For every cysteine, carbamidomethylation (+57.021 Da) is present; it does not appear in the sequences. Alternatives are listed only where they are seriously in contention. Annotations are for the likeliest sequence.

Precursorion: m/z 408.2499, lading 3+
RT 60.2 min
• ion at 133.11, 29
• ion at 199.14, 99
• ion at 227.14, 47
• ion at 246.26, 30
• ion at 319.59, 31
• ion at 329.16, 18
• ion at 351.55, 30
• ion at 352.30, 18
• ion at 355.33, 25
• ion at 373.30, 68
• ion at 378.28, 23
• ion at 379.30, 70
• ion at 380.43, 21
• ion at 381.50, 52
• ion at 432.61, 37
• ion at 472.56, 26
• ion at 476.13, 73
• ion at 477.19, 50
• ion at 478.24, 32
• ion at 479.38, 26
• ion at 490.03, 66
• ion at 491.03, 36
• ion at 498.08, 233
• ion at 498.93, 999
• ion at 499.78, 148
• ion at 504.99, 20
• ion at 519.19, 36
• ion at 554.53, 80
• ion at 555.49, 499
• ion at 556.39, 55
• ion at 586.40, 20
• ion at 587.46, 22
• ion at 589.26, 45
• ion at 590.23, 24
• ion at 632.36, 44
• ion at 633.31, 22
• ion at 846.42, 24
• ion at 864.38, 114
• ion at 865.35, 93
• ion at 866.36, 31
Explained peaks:
379.30 y3
319.59 y5++
864.38 y7
432.61 y7++
498.93 y8++
555.49 y9++
227.14 b2
373.30 b6++
133.11 y1-H2O
846.42 y7-H2O
199.14 a2
380.43 y3 M+1
Possible identities:
* LLK[Label:2H(4)]PECVLDK[Label:2H(4)] - confident, 99%
Mods: a SILAC label on K3 and a SILAC label on K10
Formula: C54H87[2H]8N13O16S
Matched intensity: 60%
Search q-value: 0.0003
Protein match: Stalled ribosome sensor GCN1 (GCN1, Q92616)
Location: 927-936

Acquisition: Sampled organism(s): Homo sapiens. Protein digestion was performed with trypsin. Which instrument and fragmentation? LTQ Orbitrap Velos and CID. Fragment m/z values are accurate only to about 0.5.